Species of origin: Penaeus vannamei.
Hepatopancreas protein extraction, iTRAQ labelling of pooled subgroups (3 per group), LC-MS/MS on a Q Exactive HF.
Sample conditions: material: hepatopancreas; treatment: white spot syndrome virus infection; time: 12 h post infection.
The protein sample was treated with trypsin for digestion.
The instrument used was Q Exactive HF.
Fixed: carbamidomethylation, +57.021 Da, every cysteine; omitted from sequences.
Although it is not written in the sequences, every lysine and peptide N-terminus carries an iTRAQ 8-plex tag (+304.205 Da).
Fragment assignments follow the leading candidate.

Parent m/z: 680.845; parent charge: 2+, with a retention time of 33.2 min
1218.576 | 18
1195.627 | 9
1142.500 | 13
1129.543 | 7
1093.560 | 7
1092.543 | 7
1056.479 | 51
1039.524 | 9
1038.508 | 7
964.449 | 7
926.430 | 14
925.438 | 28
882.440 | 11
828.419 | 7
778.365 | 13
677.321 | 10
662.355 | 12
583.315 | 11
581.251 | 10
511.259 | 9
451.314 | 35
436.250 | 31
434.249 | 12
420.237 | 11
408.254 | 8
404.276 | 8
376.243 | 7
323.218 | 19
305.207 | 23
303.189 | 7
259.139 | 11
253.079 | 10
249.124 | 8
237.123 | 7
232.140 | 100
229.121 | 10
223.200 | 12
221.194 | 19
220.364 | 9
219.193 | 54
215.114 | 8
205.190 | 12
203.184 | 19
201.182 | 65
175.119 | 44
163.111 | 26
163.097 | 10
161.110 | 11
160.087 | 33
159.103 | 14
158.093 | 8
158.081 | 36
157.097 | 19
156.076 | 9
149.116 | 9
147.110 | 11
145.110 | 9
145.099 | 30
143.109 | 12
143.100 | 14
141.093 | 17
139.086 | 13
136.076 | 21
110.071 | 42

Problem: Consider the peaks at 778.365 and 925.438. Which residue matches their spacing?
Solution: With a residue mass of 147.068, phenylalanine (F) matches the gap of 147.073.

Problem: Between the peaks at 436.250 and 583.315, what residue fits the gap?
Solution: The spacing of 147.065 matches phenylalanine (F), whose residue mass is 147.068.

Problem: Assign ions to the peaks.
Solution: {"y1": 175.119, "y2": 232.140, "y7": 677.321, "y8": 778.365, "y9": 925.438, "b1": 436.250, "b2": 583.315, "b5": 828.419, "b8": 1129.543, "y1-NH3": 158.093, "y2-NH3": 215.114, "a1": 408.254}

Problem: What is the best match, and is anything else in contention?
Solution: MFTGSVSDGR
Assignment confidence: 99%

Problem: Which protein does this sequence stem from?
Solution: 10-formyltetrahydrofolate dehydrogenase (C7M84_014802, A0A3R7PD39), residues 264 to 273.

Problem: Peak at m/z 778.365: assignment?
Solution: mz=778.365; ion=y8; description=the last 8 residues (TGSVSDGR), charge 1+

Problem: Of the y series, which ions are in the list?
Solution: y1, y2, y7, y8 and y9.

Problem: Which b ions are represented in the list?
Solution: b1, b2, b5 and b8.